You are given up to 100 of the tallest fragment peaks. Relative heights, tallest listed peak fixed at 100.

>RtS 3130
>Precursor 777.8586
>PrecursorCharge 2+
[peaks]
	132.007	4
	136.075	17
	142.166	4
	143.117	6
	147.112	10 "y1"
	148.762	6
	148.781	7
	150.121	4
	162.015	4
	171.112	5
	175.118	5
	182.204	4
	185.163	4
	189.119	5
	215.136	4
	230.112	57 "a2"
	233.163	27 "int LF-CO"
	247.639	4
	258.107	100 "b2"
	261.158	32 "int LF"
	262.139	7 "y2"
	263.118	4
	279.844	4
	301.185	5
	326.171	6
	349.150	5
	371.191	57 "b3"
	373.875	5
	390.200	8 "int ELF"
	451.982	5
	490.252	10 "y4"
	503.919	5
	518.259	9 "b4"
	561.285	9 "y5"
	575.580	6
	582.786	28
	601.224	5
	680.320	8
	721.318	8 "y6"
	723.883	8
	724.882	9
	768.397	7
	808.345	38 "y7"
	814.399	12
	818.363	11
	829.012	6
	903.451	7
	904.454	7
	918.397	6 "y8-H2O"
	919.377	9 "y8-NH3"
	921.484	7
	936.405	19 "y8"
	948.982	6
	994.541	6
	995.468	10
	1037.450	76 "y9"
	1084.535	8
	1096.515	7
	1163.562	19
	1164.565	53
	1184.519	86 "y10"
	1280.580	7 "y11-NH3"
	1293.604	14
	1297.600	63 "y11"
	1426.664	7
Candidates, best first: {"[Carbamidomethyl]-AELFTQSC[Carbamidomethyl]ADLDK": 0.65, "AE[Carbamidomethyl]LFTQSC[Carbamidomethyl]ADLDK": 0.05, "something else": 0.30}
Too few site-determining ions to place the modification firmly.

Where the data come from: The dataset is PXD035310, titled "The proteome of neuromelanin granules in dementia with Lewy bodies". Sample source (organism): Homo sapiens. Exploratory study of the proteome of neuromelanin granules and the surrounding substantia nigra tissue, isolated by laser microdissection from post-mortem brains of dementia with Lewy bodies cases and healthy controls. Global label-free data-dependent proteomics was validated by targeted parallel reaction monitoring. The sample was digested using trypsin. Instrument used: Orbitrap Fusion Lumos. Fragmentation used: HCD.